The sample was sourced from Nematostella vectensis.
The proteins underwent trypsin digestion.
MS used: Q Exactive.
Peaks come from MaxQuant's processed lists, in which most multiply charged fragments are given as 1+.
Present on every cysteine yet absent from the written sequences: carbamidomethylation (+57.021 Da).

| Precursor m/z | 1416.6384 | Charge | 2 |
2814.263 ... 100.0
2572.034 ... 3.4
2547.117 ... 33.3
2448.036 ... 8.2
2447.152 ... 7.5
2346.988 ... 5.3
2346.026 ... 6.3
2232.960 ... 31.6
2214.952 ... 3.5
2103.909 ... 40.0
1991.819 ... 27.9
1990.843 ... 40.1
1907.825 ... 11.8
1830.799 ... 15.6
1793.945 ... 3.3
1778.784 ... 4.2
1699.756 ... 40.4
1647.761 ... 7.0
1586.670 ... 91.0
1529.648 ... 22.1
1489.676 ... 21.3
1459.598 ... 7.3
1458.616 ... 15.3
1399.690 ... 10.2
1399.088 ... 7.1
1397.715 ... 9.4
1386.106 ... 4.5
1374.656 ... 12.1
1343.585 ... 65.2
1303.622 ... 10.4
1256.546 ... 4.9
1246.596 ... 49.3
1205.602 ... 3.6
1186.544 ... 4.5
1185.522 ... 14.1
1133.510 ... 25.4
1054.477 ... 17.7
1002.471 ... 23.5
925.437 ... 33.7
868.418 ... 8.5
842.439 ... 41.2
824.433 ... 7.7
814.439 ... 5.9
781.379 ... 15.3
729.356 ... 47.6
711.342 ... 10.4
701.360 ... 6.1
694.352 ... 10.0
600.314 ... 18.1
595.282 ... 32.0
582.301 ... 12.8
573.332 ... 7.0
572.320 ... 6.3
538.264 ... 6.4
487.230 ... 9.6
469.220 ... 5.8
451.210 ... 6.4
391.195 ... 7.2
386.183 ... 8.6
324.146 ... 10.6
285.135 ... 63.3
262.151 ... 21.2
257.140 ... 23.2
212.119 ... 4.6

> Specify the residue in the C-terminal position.
Arginine, i.e. R.

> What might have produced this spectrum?
HFTTLEICMLGADSAMEGSSVGFESR - 0.99

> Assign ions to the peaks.
257.140 [a_2]; 262.151 [y_2]; 285.135 [b_2]; 386.183 [b_3]; 391.195 [y_3]; 469.220 [b_4-H2O]; 487.230 [b_4]; 538.264 [y_4]; 572.320 [a_5]; 582.301 [b_5-H2O]; 595.282 [y_5]; 600.314 [b_5]; 694.352 [y_6]; 701.360 [a_6]; 711.342 [b_6-H2O]; 729.356 [b_6]; 781.379 [y_7]; 824.433 [b_7-H2O]; 842.439 [b_7]; 868.418 [y_8]; 925.437 [y_9]; 1002.471 [b_8]; 1054.477 [y_10]; 1133.510 [b_9]; 1185.522 [y_11]; 1246.596 [b_10]; 1256.546 [y_12]; 1303.622 [b_11]; 1343.585 [y_13]; 1374.656 [b_12]; 1458.616 [y_14]; 1489.676 [b_13]; 1529.648 [y_15]; 1586.670 [y_16]; 1647.761 [b_15]; 1699.756 [y_17]; 1778.784 [b_16]; 1830.799 [y_18]; 1907.825 [b_17]; 1990.843 [y_19]; 2103.909 [y_20]; 2214.952 [y_21-H2O]; 2232.960 [y_21]; 2346.026 [y_22]

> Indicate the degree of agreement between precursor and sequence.
m/z calculated: 1416.6355. Resulting error: +2.0 ppm.